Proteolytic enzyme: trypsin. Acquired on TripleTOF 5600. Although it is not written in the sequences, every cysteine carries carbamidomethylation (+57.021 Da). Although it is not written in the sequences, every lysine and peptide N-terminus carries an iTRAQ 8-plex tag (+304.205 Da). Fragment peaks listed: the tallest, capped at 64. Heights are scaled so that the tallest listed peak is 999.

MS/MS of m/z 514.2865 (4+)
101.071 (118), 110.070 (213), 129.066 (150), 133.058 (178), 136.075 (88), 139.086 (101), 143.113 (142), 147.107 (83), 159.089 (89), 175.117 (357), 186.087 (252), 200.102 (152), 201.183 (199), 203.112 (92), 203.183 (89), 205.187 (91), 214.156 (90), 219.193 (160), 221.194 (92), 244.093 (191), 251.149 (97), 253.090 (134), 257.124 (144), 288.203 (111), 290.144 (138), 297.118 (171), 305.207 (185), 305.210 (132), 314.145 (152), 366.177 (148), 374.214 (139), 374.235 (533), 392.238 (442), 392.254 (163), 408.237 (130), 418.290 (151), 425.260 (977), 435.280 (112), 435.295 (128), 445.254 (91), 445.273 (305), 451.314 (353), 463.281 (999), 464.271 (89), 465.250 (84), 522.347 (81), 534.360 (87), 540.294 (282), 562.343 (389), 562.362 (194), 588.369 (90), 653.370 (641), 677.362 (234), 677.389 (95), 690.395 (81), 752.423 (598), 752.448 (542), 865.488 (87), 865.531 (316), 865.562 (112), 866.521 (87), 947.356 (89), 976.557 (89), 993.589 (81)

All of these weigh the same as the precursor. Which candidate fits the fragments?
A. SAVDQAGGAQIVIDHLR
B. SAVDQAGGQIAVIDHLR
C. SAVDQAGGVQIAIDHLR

SAVDQAGGAQIVIDHLR, listed as A. Matched b and y ions per candidate: 12 for A, 10 for B and 9 for C.

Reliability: 99%
Assigned peaks: y1+ (175.117), y2+ (288.203), y3+ (425.260), y4+ (540.294), y5+ (653.370), y6+ (752.448), y7+ (865.531), y8+ (993.589), b1+ (392.238), b2+ (463.281), b3+ (562.343), b4+ (677.389), y3-NH3+ (408.237), y8-NH3+ (976.557), b2-H2O+ (445.273), a2+ (435.280), a3+ (534.360), int AG (129.066), int AGG (186.087), int QA (200.102), int DQ (244.093), int HL (251.149), int QAG (257.124), int QAGG (314.145), int IDH (366.177), Imm-Q (101.071), Imm-H (110.070), tag ion (305.210)